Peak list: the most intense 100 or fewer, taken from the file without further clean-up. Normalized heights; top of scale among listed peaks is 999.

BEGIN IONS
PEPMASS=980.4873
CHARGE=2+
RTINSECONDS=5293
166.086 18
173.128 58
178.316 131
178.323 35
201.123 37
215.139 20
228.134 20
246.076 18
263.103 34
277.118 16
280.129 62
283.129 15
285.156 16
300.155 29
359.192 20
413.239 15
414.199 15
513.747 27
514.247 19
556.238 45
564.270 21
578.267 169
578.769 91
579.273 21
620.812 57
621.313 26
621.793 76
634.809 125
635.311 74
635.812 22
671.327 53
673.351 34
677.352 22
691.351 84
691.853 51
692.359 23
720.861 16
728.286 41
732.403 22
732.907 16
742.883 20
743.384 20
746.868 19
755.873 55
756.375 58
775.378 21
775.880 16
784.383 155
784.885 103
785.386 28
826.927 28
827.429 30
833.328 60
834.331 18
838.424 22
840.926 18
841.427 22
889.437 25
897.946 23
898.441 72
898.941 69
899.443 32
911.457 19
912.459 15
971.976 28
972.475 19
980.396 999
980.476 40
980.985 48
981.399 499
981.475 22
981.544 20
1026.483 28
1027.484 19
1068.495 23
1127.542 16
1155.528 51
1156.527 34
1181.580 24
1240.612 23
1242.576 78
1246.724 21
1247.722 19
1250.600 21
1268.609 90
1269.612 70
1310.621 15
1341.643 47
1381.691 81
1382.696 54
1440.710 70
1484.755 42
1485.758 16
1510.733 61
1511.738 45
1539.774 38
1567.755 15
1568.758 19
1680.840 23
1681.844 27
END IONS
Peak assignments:
b11 2+	578.267
b15 2+	784.383
b12 2+	634.809
b15 2+ 13C	784.885
b11 2+ 13C	578.769
b12	1268.609
b13 2+	691.351
b13	1381.691
b12 2+ 13C	635.311
b12 13C	1269.612
y2	280.129
b14	1510.733
a2	173.128
b14 2+ 13C	756.375
b14 2+	755.873
b13 13C	1382.696
b11	1155.528
b13 2+ 13C	691.853
b14 13C	1511.738
b2	201.123
b7	673.351
y2-NH3	263.103
b11 13C	1156.527
internal LEG	300.155
b15 2+ 13C2	785.386
b10	1026.483
prec-NH3 2+	971.976
b10 2+	513.747
b16 13C	1681.844
b17-NH3 2+	889.437
b17 2+	897.946
b13 2+ 13C2	692.359
b16	1680.840
a12	1240.612
b12 2+ 13C2	635.812
b16 2+ 13C	841.427
b12-H2O	1250.600
b11 2+ 13C2	579.273
b15-H2O 2+	775.378
internal LN	228.134
b4	359.192
b10 2+ 13C	514.247
b10 13C	1027.484
b9	911.457
prec-NH3 2+ 13C	972.475
b15 13C	1568.758
b14-H2O 2+	746.868
y1	166.086
b16 2+	840.926
b15-H2O 2+ 13C	775.880
internal GLN	285.156
internal EGLN	414.199
internal ILEG	413.239
b15	1567.755
b9 13C	912.459
Best match: SLGTKADTHDEILEGLNF
ID confidence: almost certain
Modifications: none; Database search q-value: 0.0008; Protein: Alpha-1-antitrypsin (SERPINA1, P01009); Protein's organism: Homo sapiens; Neutral mass: 1958.960 Da

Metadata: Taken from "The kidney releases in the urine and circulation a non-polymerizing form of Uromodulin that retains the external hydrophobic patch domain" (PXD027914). Taxon: Homo sapiens. Sample details: method: Orbitrap Fusion Lumos, chymotrypsin digest, EThcD. Proteins were subjected to digestion with chymotrypsin. Fragmentation | HCD.